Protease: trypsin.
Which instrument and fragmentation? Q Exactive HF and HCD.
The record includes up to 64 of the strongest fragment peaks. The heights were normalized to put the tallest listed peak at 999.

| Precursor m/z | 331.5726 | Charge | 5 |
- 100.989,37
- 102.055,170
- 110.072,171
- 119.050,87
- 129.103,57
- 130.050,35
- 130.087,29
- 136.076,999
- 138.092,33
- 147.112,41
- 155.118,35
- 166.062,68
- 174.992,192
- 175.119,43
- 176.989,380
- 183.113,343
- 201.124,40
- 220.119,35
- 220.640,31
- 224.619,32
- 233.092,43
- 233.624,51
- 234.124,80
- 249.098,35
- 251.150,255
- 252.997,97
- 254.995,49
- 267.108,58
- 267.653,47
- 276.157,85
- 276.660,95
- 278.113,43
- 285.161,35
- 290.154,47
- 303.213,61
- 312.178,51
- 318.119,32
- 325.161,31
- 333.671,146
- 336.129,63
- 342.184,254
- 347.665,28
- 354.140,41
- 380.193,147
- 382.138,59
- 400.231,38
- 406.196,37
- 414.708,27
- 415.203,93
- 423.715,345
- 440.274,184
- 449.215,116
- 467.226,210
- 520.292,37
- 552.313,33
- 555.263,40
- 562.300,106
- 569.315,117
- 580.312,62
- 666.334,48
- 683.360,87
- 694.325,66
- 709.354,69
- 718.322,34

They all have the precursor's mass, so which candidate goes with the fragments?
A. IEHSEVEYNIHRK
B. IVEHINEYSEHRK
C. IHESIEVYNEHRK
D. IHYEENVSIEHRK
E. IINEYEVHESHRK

Option C, IHESIEVYNEHRK.

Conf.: 0.99
Marked peaks: [(147.112, "y1"), (303.213, "y2"), (440.274, "y3"), (220.640, "y3++"), (569.315, "y4"), (285.161, "y4++"), (683.360, "y5"), (342.184, "y5++"), (423.715, "y6++"), (251.150, "b2"), (380.193, "b3"), (467.226, "b4"), (580.312, "b5"), (709.354, "b6"), (129.103, "y1-H2O"), (130.087, "y1-NH3"), (276.157, "y4-H2O++"), (666.334, "y5-NH3"), (333.671, "y5-NH3++"), (414.708, "y6-H2O++"), (415.203, "y6-NH3++"), (449.215, "b4-H2O"), (562.300, "b5-H2O"), (552.313, "a5"), (183.113, "int(SI-H2O)"), (201.124, "int(SI)"), (249.098, "int(HE-H2O)"), (267.108, "int(HE)"), (278.113, "int(YN)"), (336.129, "int(HES-H2O)"), (354.140, "int(HES)"), (102.055, "imm E"), (110.072, "imm H"), (136.076, "imm Y")]